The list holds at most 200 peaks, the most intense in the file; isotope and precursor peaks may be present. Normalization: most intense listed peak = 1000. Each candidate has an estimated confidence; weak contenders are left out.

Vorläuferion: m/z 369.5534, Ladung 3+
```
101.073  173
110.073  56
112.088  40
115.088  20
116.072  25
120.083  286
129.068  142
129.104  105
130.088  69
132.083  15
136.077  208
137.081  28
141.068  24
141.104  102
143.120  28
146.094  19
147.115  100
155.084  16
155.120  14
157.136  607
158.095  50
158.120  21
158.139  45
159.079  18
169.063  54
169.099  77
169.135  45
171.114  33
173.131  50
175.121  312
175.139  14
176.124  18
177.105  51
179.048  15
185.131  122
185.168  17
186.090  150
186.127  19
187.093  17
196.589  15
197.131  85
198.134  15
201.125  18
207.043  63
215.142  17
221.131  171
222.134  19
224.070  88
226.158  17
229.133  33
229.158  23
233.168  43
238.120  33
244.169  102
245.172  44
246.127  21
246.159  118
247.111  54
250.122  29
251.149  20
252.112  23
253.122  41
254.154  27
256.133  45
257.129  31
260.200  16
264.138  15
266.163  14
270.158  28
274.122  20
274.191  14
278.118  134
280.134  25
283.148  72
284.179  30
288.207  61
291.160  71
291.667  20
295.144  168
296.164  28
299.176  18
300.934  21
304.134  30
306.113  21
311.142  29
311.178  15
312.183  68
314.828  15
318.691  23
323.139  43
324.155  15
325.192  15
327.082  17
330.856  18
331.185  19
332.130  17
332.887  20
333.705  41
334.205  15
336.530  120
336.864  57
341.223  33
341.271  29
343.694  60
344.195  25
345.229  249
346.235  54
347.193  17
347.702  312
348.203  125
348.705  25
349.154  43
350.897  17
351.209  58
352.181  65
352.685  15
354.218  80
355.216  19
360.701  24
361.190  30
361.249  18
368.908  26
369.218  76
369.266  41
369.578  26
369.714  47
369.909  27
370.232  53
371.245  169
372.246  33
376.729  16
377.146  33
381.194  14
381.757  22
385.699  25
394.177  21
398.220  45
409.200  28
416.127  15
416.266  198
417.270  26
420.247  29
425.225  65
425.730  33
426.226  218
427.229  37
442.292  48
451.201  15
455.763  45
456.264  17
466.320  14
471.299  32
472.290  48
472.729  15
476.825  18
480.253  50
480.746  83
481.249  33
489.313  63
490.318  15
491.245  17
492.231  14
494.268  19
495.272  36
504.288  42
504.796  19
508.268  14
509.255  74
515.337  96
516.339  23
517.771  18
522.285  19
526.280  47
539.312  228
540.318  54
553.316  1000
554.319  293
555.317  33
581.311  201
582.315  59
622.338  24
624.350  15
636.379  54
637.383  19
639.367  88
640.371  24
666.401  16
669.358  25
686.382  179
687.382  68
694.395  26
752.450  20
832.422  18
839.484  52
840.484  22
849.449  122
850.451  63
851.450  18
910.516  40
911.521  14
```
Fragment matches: 101.073 Q immonium, 110.073 H immonium, 129.104 y1-18, 130.088 y1-17, 147.115 y1, 169.135 a2, 197.131 b2, 198.134 b2 M+1, 266.163 y2-18, 284.179 y2, 336.530 y9^3+, 336.864 y9^3+ M+1, 376.729 y6^2+, 381.194 y3-17, 398.220 y3, 420.247 y7^2+, 455.763 y8^2+, 456.264 y8^2+ M+1, 504.288 y9^2+, 508.268 y4-18, 509.255 y4-17, 526.280 y4, 622.338 y5-17, 639.367 y5, 640.371 y5 M+1, 752.450 y6, 839.484 y7, 840.484 y7 M+1, 910.516 y8, 911.521 y8 M+1
Peptide: VPASILQNHK
Estimated confidence: fairly high
PTMs: none
Chemical formula: C49H83N15O14
Matched intensity: 12%
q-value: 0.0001
Residues the ladder does not order: none
Apparently also in the isolation window: AGQYFINHR [z=3] - 129.068 b2, 175.121 y1, 257.129 b3, 312.183 y2, 426.226 y3, 539.312 y4, 686.382 y5, 849.449 y6

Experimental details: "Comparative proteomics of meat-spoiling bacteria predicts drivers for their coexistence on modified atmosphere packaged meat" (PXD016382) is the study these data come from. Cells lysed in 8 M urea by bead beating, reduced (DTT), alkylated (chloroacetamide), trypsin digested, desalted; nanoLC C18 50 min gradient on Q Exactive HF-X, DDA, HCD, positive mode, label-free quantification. Sample details: material: bacterial cells; medium: meat simulation medium; time: exponential growth phase. The sample was digested using trypsin. Setup: Q Exactive HF-X, HCD.